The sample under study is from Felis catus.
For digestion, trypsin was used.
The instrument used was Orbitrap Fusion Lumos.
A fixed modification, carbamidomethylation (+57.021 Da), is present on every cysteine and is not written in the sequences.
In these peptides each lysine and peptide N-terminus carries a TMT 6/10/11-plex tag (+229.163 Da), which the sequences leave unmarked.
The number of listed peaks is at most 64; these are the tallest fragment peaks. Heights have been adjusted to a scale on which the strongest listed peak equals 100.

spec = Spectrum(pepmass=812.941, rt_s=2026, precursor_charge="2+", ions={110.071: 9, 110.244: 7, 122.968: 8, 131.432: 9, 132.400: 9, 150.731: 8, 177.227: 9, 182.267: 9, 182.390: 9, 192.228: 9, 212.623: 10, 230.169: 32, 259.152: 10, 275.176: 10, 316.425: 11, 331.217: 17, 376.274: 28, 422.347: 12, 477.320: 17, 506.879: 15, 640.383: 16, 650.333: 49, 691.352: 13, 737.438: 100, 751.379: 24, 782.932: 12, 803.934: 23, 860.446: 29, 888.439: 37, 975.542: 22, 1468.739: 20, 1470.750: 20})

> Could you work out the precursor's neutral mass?
(m/z − 1.00728) × 2 = 1623.867 Da.

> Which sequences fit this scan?
TFGDTHPYTK (99%)

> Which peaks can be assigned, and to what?
737.438 (y4), 650.333 (b4), 888.439 (b6), 230.169 (tag ion), 860.446 (a6), 376.274 (y1), 751.379 (b5), 803.934 (precursor-H2O^2), 975.542 (y6), 477.320 (y2), 331.217 (b1), 640.383 (y3), 110.071 (H immonium)

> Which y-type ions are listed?
y1, y2, y3, y4 and y6.

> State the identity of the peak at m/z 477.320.
What appears at m/z 477.320 is y2, namely the last 2 residues (TK), charge 1+.

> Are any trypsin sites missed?
Count: 0.

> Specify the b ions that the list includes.
b1, b4, b5 and b6.